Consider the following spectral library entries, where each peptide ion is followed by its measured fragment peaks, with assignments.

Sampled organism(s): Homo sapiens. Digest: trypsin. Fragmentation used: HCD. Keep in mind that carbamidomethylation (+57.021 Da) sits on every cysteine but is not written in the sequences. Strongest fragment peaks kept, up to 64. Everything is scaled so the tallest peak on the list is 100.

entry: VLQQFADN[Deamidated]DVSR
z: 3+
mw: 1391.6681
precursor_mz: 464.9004
peaks:
- [101.072, 10, "Imm-Q"]
- [102.056, 9]
- [103.055, 3]
- [110.072, 3]
- [112.087, 6, "Imm-R-NH3"]
- [115.087, 3]
- [116.071, 3]
- [120.081, 100, "Imm-F"]
- [129.103, 14]
- [130.065, 3]
- [130.087, 6]
- [136.076, 9]
- [141.066, 3]
- [143.119, 4]
- [146.093, 4]
- [147.113, 10]
- [157.098, 8]
- [158.093, 7, "y(1)-NH3+"]
- [175.119, 28, "y(1)+"]
- [176.107, 8]
- [185.057, 7]
- [185.166, 16, "a(2)+"]
- [187.072, 3, "AD internal"]
- [187.108, 3, "VS internal"]
- [197.129, 6]
- [205.101, 7]
- [213.161, 13, "b(2)+"]
- [231.062, 7, "DN[Deamidated] internal"]
- [231.114, 7]
- [239.114, 9]
- [240.099, 8]
- [242.150, 4, "LQ internal"]
- [245.125, 7, "y(2)-NH3+"]
- [249.124, 3]
- [257.125, 20, "QQ internal"]
- [258.147, 3]
- [262.152, 20, "y(2)+"]
- [286.166, 3]
- [288.203, 8]
- [294.680, 7]
- [296.141, 2, "y(5)++"]
- [322.187, 7]
- [330.148, 3]
- [341.220, 12, "b(3)+"]
- [346.088, 8, "DN[Deamidated]D internal"]
- [358.245, 7]
- [361.221, 44, "y(3)+"]
- [370.211, 3, "LQQ internal"]
- [375.204, 2]
- [387.172, 7]
- [469.280, 16, "b(4)+"]
- [476.248, 29, "y(4)+"]
- [520.222, 3]
- [574.253, 3, "y(5)-NH3+"]
- [591.277, 35, "y(5)+"]
- [616.346, 7, "b(5)+"]
- [676.344, 3]
- [681.365, 12]
- [688.283, 3]
- [697.299, 8]
- [706.302, 37, "y(6)+"]
- [708.299, 3]
- [777.341, 8, "y(7)+"]
- [778.333, 3]
Probability correct: 0.99

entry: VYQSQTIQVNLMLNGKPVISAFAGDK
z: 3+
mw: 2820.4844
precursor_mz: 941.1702
peaks:
- [129.103, 9, "y(1)-H2O+"]
- [136.076, 47, "Imm-Y"]
- [198.087, 4, "QS-H2O internal"]
- [216.098, 21, "QS internal"]
- [228.135, 4, "QV internal"]
- [235.144, 74, "a(2)+"]
- [263.140, 38, "b(2)+"]
- [292.130, 34, "YQ internal"]
- [299.135, 8]
- [319.162, 12, "y(3)+"]
- [326.146, 7, "QSQ-H2O internal"]
- [343.197, 8, "QTI internal"]
- [344.158, 8, "QSQ internal"]
- [390.199, 17, "y(4)+"]
- [391.198, 38, "b(3)+"]
- [410.167, 18]
- [428.176, 14]
- [455.263, 4, "IQVN internal"]
- [460.220, 9, "b(4)-H2O+"]
- [478.230, 15, "b(4)+"]
- [523.253, 11]
- [537.269, 11, "y(5)+"]
- [541.266, 7]
- [606.291, 7, "b(5)+"]
- [652.355, 7, "y(13)++"]
- [689.323, 6, "b(6)-H2O+"]
- [695.338, 22, "y(7)+"]
- [774.421, 10, "y(15)++"]
- [808.417, 14, "y(8)+"]
- [831.455, 9]
- [842.114, 14]
- [847.785, 24]
- [887.980, 38, "y(17)++"]
- [897.138, 6]
- [902.490, 7]
- [902.805, 7]
- [935.829, 8]
- [937.514, 38, "y(18)++"]
- [993.039, 22, "y(19)-NH3++"]
- [1001.547, 66, "y(19)++"]
- [1004.542, 100, "y(10)+"]
- [1058.090, 37, "y(20)++"]
- [1100.109, 8, "y(21)-NH3++"]
- [1108.610, 53, "y(21)++"]
- [1132.641, 7, "y(11)+"]
- [1164.119, 19, "y(22)-NH3++"]
- [1164.636, 17]
- [1172.644, 21, "y(22)++"]
- [1173.138, 34, "y(22)++ iso1"]
- [1189.658, 25, "y(12)+"]
- [1199.145, 7]
- [1207.153, 12, "y(23)-H2O++"]
- [1209.139, 7]
- [1216.161, 61, "y(23)++"]
- [1263.680, 10]
- [1271.677, 17, "b(24)-H2O++"]
- [1280.183, 12, "y(24)++"]
- [1303.692, 20, "y(13)+"]
- [1416.784, 20, "y(14)+"]
- [1547.838, 14, "y(15)+"]
- [1549.840, 8]
- [1660.911, 7, "y(16)+"]
- [1774.954, 9, "y(17)+"]
- [1875.041, 6]
Probability correct: 0.99